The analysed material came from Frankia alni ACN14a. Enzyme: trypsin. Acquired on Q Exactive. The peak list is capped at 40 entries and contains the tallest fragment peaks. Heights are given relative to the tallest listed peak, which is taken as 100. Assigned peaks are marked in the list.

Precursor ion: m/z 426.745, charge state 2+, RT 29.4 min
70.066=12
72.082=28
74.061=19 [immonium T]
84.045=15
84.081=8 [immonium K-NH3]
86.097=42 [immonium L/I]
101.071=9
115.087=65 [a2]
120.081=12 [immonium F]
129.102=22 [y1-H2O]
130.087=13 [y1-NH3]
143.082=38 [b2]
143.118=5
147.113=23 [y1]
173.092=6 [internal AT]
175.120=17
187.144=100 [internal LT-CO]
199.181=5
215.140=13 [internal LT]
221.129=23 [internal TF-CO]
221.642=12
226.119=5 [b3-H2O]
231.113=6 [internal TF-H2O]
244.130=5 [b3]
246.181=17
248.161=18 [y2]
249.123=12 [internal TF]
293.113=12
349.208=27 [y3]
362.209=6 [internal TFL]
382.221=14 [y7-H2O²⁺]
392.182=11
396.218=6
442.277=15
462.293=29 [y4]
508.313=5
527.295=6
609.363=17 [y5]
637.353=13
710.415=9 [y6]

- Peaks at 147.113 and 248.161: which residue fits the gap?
  Difference 101.048, in line with threonine (T) (residue mass 101.048).

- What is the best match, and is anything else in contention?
  AATFLTTK
Posterior probability: 0.99
Alternatives: none in contention

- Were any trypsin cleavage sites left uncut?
  No missed sites.

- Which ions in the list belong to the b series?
  b2 and b3.

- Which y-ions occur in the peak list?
  y1, y2, y3, y4, y5 and y6.